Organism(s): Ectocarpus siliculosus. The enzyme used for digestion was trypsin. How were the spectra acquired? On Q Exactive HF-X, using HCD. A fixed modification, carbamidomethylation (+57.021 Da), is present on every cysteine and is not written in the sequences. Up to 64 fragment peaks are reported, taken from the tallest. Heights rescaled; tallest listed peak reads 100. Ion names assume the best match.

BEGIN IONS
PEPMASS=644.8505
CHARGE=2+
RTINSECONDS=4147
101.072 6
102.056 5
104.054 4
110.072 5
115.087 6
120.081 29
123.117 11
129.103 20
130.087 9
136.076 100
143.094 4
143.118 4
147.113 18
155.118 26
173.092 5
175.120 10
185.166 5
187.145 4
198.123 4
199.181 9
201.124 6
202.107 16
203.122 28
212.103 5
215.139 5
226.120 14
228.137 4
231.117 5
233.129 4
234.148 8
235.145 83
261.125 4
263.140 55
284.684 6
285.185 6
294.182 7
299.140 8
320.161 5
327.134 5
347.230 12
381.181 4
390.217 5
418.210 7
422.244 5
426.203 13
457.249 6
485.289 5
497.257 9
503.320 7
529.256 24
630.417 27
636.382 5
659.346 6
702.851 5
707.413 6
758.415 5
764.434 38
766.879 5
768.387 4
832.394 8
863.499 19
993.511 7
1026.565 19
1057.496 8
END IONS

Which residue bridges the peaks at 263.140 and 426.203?
The separation is 163.063, consistent with tyrosine (Y) at residue mass 163.063.

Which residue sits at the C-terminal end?
Lysine [K].

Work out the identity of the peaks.
120.08: immonium F | 129.10: y1-H2O | 130.09: y1-NH3 | 136.08: immonium Y | 147.11: y1 | 201.12: internal LS | 234.15: y2 | 235.15: a2 | 263.14: b2 | 299.14: internal YY-CO | 320.16: internal YVG | 327.13: internal YY | 347.23: y3 | 426.20: b3 | 503.32: y5 | 707.41: y7 | 764.43: y8 | 863.50: y9 | 1026.57: y10

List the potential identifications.
- VYYVGGFGVLSK - 0.99

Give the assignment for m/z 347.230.
At m/z 347.230 the ion is y3, which denotes the last 3 residues (LSK), charge 1+.

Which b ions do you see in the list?
b2 and b3.

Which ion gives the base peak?
The peak at m/z 136.076 is the ion immonium Y, which here means the immonium ion of tyrosine.